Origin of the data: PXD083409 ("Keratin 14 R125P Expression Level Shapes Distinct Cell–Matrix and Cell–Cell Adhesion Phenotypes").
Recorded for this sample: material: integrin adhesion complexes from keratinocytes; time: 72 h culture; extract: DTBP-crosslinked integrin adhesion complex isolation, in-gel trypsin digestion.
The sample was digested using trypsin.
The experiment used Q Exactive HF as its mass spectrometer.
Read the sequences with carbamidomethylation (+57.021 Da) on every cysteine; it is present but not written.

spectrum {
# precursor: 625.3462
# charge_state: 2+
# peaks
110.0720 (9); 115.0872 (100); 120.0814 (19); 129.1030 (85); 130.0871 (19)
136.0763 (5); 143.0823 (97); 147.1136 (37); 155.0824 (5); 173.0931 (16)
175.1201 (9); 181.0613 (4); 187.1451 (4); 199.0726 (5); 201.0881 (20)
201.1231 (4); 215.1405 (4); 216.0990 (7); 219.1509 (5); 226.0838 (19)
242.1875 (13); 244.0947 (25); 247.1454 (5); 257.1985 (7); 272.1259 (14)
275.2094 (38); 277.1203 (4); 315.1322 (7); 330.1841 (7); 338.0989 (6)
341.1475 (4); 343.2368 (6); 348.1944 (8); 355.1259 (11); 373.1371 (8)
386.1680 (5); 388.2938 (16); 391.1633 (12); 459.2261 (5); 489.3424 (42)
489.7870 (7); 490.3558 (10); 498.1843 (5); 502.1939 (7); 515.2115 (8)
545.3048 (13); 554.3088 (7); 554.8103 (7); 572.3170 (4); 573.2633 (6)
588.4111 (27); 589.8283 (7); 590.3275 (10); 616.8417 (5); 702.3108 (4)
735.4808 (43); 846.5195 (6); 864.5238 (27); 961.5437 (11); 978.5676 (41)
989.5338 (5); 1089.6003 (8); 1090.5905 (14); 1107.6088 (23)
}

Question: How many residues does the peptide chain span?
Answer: The peptide has 11 residues.

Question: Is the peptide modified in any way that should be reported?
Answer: None.

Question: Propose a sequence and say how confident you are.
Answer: {"AAENEFVTLKK": "firm"}

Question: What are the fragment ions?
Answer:
147.1136,y1
275.2094,y2
388.2938,y3
489.3424,y4
588.4111,y5
735.4808,y6
864.5238,y7
978.5676,y8
489.7870,y8 2+
1107.6088,y9
554.3088,y9 2+
589.8283,y10 2+
143.0823,b2
272.1259,b3
386.1680,b4
515.2115,b5
129.1030,y1-H2O
130.0871,y1-NH3
257.1985,y2-H2O
846.5195,y7-H2O
961.5437,y8-NH3
1089.6003,y9-H2O
1090.5905,y9-NH3
545.3048,y9-H2O 2+
498.1843,b5-NH3
115.0872,a2
173.0931,internal-AE-CO
187.1451,internal-TL-CO
201.0881,internal-AE
201.1231,internal-VT
215.1405,internal-TL
216.0990,internal-EN-CO
219.1509,internal-FV-CO
226.0838,internal-EN-H2O
242.1875,internal-LK
244.0947,internal-EN
247.1454,internal-FV
277.1203,internal-EF
315.1322,internal-AEN
330.1841,internal-FVT-H2O
343.2368,internal-TLK
348.1944,internal-FVT
355.1259,internal-ENE-H2O
373.1371,internal-ENE
391.1633,internal-NEF
120.0814,F immonium
554.8103,y9 2+ M+1
590.3275,y10 2+ M+1

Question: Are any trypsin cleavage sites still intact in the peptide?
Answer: 1, C-terminal to K10.

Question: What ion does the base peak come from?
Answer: You are looking at a2 at m/z 115.0872, which corresponds to the first 2 residues (AA), charge 1+, minus CO.

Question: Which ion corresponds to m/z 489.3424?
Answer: m/z 489.3424 is due to y4, that is, the last 4 residues (TLKK), charge 1+.